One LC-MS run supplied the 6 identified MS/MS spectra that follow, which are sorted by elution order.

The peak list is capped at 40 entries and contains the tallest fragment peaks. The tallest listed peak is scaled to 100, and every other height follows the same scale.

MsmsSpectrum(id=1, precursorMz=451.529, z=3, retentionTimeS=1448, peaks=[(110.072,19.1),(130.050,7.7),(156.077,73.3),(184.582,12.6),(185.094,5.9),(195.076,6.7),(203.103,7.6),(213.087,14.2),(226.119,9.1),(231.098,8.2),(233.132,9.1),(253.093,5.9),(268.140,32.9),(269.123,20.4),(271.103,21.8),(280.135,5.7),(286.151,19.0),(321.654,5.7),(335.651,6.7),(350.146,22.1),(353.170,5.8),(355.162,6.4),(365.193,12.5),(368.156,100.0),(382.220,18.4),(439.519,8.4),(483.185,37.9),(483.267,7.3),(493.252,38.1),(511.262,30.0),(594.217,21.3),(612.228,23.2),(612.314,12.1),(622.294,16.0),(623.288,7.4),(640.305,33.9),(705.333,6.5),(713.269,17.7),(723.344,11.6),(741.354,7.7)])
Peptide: ERPQETEDPDH
Confidence: very high, 99%
Alternatives: nothing close
PTMs: none; Source protein: Thiamine-triphosphatase (THTPA, Q9BU02)
Identified fragments:
368.156,y3
156.077,y1
493.252,b4-H2O
483.185,y4
640.305,b5
268.140,b2-H2O
511.262,b4
612.228,y5
350.146,y3-H2O
271.103,y2
594.217,y5-H2O
269.123,b2-NH3
110.072,immonium H
286.151,b2
382.220,internal RPQ
713.269,y6
622.294,b5-H2O
213.087,internal DP
184.582,y3²⁺
365.193,b3-H2O
612.314,a5
723.344,b6-H2O
226.119,internal PQ
231.098,internal ET
741.354,b6
203.103,internal ET-CO
483.267,a4
355.162,internal PQE
185.094,internal DP-CO
253.093,y2-H2O

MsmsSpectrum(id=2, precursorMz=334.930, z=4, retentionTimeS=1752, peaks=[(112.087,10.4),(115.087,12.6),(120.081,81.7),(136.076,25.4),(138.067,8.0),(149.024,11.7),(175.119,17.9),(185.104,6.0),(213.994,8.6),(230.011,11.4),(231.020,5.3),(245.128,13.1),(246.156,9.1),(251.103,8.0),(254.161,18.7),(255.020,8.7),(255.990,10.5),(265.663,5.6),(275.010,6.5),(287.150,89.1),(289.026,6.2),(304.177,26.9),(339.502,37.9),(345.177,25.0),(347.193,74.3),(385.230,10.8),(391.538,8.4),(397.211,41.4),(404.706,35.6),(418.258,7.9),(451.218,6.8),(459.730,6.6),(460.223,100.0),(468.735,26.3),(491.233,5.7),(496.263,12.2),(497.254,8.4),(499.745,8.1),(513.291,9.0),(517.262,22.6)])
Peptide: FRPQDYQ[+0.9840]RLL
Confidence: high, 85%
Alternatives: FRPQ[+0.9840]DYQRLL [very low, 5%]
The doubt is over which residue is modified.
PTMs: deamidation on Q7; Source protein: Thiamine-triphosphatase (THTPA, Q9BU02)
Identified fragments (top candidate):
460.223,y7-NH3²⁺
287.150,b2-NH3
120.081,immonium F
347.193,y5²⁺
397.211,y9³⁺
404.706,y6²⁺
304.177,b2
468.735,y7²⁺
136.076,immonium Y
517.262,y8²⁺
513.291,y4-NH3
459.730,y7-H2O²⁺
265.663,y4²⁺

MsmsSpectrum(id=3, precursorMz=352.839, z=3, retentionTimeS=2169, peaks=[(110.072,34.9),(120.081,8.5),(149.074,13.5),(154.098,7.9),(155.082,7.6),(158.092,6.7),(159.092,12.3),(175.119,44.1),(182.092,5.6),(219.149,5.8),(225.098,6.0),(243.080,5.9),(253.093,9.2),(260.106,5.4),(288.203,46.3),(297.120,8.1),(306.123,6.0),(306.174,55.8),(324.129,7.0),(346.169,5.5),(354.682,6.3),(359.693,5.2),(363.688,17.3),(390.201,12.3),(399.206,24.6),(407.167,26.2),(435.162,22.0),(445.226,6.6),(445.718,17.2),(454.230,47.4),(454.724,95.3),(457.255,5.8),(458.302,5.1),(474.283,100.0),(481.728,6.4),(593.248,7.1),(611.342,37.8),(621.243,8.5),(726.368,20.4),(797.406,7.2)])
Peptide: MQADHWLR
Confidence: very high, 99%
Alternatives: nothing close
PTMs: none; Source protein: Thiamine-triphosphatase (THTPA, Q9BU02)
Identified fragments:
474.283,y3
454.724,y7-NH3²⁺
306.174,y4²⁺
454.230,y7-H2O²⁺
288.203,y2
175.119,y1
611.342,y4
110.072,immonium H
399.206,y6²⁺
726.368,y5
363.688,y5²⁺
159.092,immonium W
390.201,y6-H2O²⁺
253.093,internal DH
797.406,y6
324.129,internal ADH
158.092,y1-NH3
354.682,y5-H2O²⁺
225.098,internal DH-CO
243.080,b2-NH3
457.255,y3-NH3
260.106,b2

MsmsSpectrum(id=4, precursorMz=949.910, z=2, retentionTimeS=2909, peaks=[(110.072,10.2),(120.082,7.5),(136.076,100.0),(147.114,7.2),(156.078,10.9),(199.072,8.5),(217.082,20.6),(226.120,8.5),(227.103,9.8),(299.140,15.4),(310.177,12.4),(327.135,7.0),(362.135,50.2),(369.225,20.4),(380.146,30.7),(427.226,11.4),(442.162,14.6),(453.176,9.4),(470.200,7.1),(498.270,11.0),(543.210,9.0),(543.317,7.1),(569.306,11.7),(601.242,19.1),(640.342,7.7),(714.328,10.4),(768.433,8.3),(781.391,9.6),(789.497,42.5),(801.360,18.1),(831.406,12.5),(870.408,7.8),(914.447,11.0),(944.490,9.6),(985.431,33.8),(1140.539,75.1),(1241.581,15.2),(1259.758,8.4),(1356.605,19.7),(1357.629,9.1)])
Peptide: DTYYDTPELSLMQADH
Confidence: very high, 99%
Alternatives: nothing close
PTMs: none; Source protein: Thiamine-triphosphatase (THTPA, Q9BU02)
Identified fragments:
136.076,immonium Y
1140.539,y10
362.135,b3-H2O
380.146,b3
217.082,b2
1356.605,y12
601.242,y5
801.360,y7
299.140,internal YY-CO
1241.581,y11
442.162,internal YYD
914.447,y8
156.078,y1
714.328,y6
110.072,immonium H
227.103,internal PE
453.176,y4-NH3
543.210,b4
199.072,b2-H2O
470.200,y4
327.135,internal YY

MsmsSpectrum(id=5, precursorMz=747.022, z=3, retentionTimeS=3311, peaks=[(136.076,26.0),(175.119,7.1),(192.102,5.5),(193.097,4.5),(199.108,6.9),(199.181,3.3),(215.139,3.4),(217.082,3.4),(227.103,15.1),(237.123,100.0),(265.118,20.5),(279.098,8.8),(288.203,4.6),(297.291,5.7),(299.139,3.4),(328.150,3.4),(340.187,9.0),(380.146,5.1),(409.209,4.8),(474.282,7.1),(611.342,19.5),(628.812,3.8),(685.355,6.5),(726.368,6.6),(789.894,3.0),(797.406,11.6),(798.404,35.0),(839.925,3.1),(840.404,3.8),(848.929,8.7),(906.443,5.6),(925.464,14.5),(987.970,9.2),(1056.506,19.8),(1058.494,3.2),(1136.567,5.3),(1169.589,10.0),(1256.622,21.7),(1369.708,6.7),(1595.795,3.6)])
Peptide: TYYDTPELSLMQADHWLR
Confidence: very high, 99%
Alternatives: nothing close
PTMs: none; Source protein: Thiamine-triphosphatase (THTPA, Q9BU02)
Identified fragments:
237.123,a2
798.404,y13²⁺
136.076,immonium Y
1256.622,y10
265.118,b2
1056.506,y8
611.342,y4
227.103,internal PE
925.464,y7
797.406,y6
1169.589,y9
987.970,y16²⁺
340.187,internal PEL
279.098,internal YD
848.929,y14²⁺
474.282,y3
175.119,y1
199.108,internal TP
1369.708,y11
726.368,y5
685.355,y11²⁺
906.443,y15²⁺
380.146,internal YDT
288.203,y2
628.812,y10²⁺
1595.795,y13
217.082,internal DT
328.150,internal TPE
839.925,y14-H2O²⁺
789.894,y13-NH3²⁺

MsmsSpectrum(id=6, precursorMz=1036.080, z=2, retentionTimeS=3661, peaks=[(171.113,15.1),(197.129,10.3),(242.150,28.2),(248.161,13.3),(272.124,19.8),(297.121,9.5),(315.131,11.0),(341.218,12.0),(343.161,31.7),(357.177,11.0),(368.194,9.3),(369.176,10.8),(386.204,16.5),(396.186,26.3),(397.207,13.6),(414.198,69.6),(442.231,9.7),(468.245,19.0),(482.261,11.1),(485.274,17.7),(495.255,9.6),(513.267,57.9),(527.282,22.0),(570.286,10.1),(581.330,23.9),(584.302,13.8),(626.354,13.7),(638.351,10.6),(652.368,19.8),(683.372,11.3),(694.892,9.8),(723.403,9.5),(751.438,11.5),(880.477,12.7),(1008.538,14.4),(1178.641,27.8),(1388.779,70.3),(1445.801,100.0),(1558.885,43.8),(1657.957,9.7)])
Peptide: GDVAAVLGPLGLQEVASFVTK
Confidence: very high, 99%
Alternatives: nothing close
PTMs: none; Source protein: Thiamine-triphosphatase (THTPA, Q9BU02)
Identified fragments:
1445.801,y14
1388.779,y13
414.198,b5
513.267,b6
1558.885,y15
343.161,b4
242.150,internal LQ
1178.641,y11
396.186,b5-H2O
581.330,y5
272.124,b3
652.368,y6
485.274,a6
386.204,a5
171.113,internal VA
1008.538,y9
626.354,b7
248.161,y2
880.477,y8
341.218,internal VAAV
751.438,y7
683.372,b8
357.177,internal QEV
638.351,internal PLGLQE
694.892,y13²⁺
1657.957,y16
495.255,b6-H2O
723.403,y14²⁺

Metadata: The sample material stems from Homo sapiens. These are HCD spectra.